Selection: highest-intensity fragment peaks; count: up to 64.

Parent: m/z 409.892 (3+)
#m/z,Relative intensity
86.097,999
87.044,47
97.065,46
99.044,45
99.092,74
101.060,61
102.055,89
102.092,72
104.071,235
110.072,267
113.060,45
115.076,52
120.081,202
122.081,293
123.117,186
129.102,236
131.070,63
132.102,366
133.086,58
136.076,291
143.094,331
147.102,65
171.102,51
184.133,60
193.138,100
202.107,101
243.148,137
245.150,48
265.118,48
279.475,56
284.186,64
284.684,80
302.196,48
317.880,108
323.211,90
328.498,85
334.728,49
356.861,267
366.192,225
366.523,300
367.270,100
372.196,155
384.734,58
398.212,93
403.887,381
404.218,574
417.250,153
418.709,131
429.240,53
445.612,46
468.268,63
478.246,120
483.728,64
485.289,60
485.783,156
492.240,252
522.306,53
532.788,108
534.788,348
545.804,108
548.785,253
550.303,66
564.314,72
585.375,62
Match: QEHRLFERL [0.98]
Molecular formula: C54H86N18O15
Calculated mass: 1226.6520 Da
Cleavages seen: 5 of 8
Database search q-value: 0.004
Protein: Condensin complex subunit 1 (NCAPD2, Q15021)
Location: 841-849
Protein's organism: Homo sapiens
Precursor neutral mass: 1226.654 Da
Stretches of unproven order: H3-L5, E7-R8
Matched peaks: 86.097 imm. L/I; 102.055 imm. E; 110.072 imm. H; 120.081 imm. F; 132.102 y1+; 403.887 prec-H2O+++; 404.218 prec-NH3+++; 417.250 y3+; 485.783 y7++; 548.785 b8++; 550.303 y8++; 564.314 y4+

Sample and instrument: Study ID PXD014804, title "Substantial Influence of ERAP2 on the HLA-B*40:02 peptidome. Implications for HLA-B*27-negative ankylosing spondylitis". The origin of the sample is Homo sapiens. Conditions of this sample: strain: HMy2.C1R transfected with HLA-B*40:02; material: B lymphoblastoid cells; extract: HLA class I-bound peptides (W6/32 immunoaffinity, acid elution). No enzymatic digestion preceded the measurement of these peptides. MS/MS on Q Exactive, fragmentation by HCD.